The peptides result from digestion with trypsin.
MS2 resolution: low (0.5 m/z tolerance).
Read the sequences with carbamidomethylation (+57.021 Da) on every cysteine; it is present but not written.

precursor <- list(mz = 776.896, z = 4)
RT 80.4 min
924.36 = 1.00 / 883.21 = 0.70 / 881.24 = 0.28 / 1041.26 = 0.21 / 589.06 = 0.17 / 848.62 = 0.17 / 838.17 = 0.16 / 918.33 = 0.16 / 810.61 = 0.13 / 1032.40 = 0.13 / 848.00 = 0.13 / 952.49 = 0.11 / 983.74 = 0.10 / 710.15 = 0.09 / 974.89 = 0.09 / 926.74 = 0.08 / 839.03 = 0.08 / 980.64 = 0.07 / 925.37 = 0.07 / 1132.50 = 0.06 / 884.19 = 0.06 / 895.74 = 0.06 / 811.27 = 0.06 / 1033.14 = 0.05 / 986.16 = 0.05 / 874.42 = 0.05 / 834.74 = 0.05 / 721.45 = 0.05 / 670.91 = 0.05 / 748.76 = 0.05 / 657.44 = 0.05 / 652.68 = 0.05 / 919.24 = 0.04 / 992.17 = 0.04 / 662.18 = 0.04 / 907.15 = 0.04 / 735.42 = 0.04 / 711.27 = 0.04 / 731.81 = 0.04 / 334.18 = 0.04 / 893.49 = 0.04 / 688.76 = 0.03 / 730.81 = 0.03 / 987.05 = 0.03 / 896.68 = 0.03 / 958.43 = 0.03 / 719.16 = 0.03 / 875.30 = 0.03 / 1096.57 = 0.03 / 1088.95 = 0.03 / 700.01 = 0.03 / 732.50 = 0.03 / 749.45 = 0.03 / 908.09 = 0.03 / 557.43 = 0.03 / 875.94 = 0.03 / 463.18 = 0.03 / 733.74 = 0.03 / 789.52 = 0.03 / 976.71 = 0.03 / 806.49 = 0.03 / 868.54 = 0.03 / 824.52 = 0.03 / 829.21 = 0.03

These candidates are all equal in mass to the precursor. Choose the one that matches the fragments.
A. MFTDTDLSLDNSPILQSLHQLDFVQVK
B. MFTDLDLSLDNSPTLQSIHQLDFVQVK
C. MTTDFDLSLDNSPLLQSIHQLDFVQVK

Best fit: C

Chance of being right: 99%
Interpreted peaks: b3 = 334.18; y15+++ = 589.06; y6 = 735.42; y7 = 848.62; y15++ = 883.21; y24+++ = 924.36; y16++ = 926.74; y25-H2O+++ or y25-NH3+++ = 952.49; y17-H2O++ or y17-NH3++ = 974.89; y17++ = 983.74; y18-H2O++ or y18-NH3++ = 1032.40; y18++ = 1041.26